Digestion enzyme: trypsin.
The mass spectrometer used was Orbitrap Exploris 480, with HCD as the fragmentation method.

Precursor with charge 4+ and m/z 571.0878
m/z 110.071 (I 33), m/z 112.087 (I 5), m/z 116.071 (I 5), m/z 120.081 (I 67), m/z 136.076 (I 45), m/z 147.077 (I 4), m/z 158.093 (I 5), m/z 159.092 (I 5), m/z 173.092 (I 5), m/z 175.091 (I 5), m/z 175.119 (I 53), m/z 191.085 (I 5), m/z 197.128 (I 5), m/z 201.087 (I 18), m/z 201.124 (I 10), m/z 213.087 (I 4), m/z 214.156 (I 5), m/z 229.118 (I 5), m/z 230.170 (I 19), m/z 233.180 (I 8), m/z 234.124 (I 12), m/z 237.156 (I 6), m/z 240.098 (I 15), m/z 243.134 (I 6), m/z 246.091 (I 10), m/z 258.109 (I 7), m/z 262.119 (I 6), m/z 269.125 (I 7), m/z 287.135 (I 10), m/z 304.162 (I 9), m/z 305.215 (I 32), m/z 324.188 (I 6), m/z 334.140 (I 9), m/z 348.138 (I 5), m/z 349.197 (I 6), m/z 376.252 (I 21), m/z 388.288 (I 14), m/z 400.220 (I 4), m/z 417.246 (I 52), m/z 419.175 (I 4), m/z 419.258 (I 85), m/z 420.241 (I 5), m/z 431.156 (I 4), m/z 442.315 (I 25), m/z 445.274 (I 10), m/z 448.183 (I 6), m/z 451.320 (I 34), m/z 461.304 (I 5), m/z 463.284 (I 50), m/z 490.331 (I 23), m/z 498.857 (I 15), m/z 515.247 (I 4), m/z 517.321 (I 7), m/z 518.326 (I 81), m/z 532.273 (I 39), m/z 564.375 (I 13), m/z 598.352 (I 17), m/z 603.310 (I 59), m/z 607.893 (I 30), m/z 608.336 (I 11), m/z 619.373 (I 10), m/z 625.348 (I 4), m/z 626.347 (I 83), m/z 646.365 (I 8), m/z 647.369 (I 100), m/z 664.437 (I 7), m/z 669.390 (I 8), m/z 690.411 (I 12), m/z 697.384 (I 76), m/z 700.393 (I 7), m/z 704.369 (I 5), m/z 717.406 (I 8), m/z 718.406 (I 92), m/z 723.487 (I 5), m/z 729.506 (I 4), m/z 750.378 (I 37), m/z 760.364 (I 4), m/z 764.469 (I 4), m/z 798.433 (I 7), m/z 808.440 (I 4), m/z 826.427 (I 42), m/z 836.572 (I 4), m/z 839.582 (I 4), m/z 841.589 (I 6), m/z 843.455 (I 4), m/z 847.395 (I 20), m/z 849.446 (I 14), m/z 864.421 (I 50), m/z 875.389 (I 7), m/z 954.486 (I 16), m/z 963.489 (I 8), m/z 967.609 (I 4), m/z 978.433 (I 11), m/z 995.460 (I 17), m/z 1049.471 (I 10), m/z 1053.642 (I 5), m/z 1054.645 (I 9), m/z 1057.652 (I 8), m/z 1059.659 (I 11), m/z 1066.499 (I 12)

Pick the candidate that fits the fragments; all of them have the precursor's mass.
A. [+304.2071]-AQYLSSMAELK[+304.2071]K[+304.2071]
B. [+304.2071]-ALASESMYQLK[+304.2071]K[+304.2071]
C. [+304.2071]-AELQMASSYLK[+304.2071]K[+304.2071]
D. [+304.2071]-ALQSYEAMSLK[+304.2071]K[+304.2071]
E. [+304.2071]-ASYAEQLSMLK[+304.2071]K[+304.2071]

E, sequence [+304.2071]-ASYAEQLSMLK[+304.2071]K[+304.2071].

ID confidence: near certain, 99%
Fragment assignments: 451.320 = y1, 442.315 = y2^2, 498.857 = y3^2, 564.375 = y4^2, 607.893 = y5^2, 664.437 = y6^2, 376.252 = b1, 463.284 = b2, 626.347 = b3, 697.384 = b4, 826.427 = b5, 954.486 = b6, 445.274 = b2-18, 608.336 = b3-18, 598.352 = a3, 669.390 = a4, 798.433 = a5, 764.469 = SMLK[+304.2071] internal, 136.076 = immonium Y, 305.215 = tag ion